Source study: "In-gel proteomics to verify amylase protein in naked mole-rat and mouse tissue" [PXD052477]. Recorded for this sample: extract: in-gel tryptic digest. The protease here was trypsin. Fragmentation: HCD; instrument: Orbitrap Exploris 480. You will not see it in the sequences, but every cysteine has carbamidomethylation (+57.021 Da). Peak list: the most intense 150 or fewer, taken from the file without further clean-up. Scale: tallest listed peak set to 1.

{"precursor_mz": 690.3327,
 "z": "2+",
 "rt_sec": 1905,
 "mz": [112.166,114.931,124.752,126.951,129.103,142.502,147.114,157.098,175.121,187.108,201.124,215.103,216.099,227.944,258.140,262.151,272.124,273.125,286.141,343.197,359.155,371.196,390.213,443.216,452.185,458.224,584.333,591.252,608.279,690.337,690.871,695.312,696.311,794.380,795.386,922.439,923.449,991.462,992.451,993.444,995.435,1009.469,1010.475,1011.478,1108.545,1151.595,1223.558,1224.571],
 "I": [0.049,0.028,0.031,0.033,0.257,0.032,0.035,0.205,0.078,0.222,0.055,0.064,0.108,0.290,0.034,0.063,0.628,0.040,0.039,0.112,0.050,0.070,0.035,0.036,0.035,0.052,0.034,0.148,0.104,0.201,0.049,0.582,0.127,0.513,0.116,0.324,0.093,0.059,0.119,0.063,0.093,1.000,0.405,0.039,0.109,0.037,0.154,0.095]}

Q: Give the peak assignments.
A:
m/z 1009.469: y8
m/z 272.124: b3
m/z 695.312: y5
m/z 794.380: y6
m/z 1010.475: y8 isotope
m/z 922.439: y7
m/z 129.103: a2
m/z 187.108: internal VS
m/z 157.098: b2
m/z 690.337: p 2+
m/z 1223.558: y10
m/z 591.252: y4-NH3
m/z 696.311: y5 isotope
m/z 992.451: y8-NH3
m/z 795.386: y6 isotope
m/z 343.197: a4
m/z 1108.545: y9
m/z 216.099: internal SQ
m/z 608.279: y4
m/z 1224.571: y10 isotope
m/z 923.449: y7 isotope
m/z 175.121: y1
m/z 371.196: b4
m/z 215.103: internal VD
m/z 262.151: y2
m/z 991.462: y8-H2O
m/z 458.224: b5
m/z 273.125: b3 isotope
m/z 1011.478: y8 2nd isotope
m/z 390.213: y3

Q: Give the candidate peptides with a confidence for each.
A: GVDVSQVSW(diox)QSR
Conf.: 0.90